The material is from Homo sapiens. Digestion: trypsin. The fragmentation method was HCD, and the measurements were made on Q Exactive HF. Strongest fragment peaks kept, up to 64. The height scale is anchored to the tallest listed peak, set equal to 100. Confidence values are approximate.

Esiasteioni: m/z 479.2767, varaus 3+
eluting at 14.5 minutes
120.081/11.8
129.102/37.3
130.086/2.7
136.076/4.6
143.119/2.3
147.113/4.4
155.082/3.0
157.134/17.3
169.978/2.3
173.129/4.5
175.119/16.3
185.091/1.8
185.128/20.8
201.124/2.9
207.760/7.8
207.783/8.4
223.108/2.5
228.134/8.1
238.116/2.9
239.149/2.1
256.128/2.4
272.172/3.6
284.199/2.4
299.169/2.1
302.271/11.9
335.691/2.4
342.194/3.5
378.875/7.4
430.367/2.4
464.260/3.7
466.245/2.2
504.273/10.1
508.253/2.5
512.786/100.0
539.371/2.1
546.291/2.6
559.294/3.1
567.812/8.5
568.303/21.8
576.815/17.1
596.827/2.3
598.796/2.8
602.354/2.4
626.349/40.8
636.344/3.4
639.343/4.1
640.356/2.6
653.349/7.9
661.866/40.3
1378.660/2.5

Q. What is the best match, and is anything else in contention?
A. IAVQPGTVGPQGRR - high

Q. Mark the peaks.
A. y1 (175.119), y6++ (335.691), y9++ (464.260), y10++ (512.786), y11++ (576.815), y12++ (626.349), y13++ (661.866), b2 (185.128), b3 (284.199), y6-NH3 (653.349), y10-NH3++ (504.273), y11-H2O++ (567.812), y11-NH3++ (568.303), a2 (157.134), internal-PG (155.082), internal-TV-CO (173.129), internal-TV (201.124), internal-VQ (228.134), internal-PGT-H2O (238.116), internal-PGT (256.128), internal-AVQ (299.169)

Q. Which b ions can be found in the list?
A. b2 and b3.

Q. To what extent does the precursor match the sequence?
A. Using the theoretical m/z of 479.2758, one obtains an error of +1.9 ppm.

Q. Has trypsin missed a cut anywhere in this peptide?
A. The peptide has 1, after R13.